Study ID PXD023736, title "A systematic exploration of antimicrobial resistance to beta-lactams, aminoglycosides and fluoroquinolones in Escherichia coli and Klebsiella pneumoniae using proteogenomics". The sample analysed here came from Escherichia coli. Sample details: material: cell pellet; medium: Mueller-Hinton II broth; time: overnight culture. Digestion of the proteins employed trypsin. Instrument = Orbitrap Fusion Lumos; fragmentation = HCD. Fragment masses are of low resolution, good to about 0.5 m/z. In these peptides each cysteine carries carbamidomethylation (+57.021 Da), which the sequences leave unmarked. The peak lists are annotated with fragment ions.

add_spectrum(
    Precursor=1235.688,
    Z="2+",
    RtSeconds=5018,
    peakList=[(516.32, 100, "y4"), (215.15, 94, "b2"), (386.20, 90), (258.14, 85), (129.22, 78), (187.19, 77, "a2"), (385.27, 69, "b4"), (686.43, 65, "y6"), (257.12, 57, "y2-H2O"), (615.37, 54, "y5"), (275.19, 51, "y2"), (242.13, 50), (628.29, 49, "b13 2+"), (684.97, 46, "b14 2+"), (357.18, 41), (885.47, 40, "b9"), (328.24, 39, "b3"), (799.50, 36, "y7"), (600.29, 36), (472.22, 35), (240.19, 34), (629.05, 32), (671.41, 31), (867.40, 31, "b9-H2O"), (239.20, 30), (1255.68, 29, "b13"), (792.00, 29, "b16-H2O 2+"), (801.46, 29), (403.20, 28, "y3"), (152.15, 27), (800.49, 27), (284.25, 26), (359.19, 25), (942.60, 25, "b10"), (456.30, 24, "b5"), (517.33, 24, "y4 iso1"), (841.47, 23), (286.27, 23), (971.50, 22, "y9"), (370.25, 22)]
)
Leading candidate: TLLGADDKAGIAEIMTALAVLQQK (99%)
Modifications: none
Chemical formula: C108H188N28O35S
Calculated mass: 2469.3513 Da
Explained intensity: 57%
Backbone bonds with an ion: 15 of 23
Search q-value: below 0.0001
Precursor neutral mass: 2469.361 Da